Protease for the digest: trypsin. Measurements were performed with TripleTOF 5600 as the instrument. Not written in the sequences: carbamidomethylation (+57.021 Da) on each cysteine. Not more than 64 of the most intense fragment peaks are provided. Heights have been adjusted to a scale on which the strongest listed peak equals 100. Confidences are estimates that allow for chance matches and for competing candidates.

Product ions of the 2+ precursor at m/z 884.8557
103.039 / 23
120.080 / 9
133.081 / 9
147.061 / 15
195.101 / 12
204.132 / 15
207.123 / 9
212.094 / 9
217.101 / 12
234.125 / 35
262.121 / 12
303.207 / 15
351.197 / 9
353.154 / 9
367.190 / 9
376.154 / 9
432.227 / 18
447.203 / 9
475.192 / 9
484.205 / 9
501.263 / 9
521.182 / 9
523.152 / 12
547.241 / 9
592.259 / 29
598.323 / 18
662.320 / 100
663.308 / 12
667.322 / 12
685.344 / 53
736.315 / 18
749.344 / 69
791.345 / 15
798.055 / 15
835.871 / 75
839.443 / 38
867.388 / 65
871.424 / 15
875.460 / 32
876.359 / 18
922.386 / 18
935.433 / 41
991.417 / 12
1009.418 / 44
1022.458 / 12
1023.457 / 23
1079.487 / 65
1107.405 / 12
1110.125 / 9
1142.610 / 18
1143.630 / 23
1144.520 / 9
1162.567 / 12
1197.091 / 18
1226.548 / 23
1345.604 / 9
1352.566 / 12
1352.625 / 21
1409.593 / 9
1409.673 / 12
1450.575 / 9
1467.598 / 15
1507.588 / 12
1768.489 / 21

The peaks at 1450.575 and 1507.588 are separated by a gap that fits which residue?
The separation is 57.013, consistent with glycine (G) at residue mass 57.021.

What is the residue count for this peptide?
16 residues long.

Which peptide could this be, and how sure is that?
NFGGS(+79.97)FGSWSPDM(+15.99)VGK
ID confidence: secure

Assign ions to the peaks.
662.320 (y6+), 835.871 (parent-H3PO4++), 749.344 (y7+), 1079.487 (y10+), 1009.418 (b10-H3PO4+), 935.433 (y8+), 234.125 (a2+), 592.259 (b6-H3PO4+), 1226.548 (y11+), 922.386 (b9-H3PO4+), 432.227 (y4-H2O+), 598.323 (y6-CH4SO+), 736.315 (b8-H3PO4+), 876.359 (parent-NH3++), 204.132 (y2+), 303.207 (y3+), 1467.598 (b14-H3PO4+), 1507.588 (y14+), 262.121 (b2+), 1022.458 (y9+), 1107.405 (b10+), 1409.593 (y14-H3PO4+), 1450.575 (y13+), 120.080 (imm. F), 376.154 (b4+)

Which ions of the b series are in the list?
b2, b4 and b10.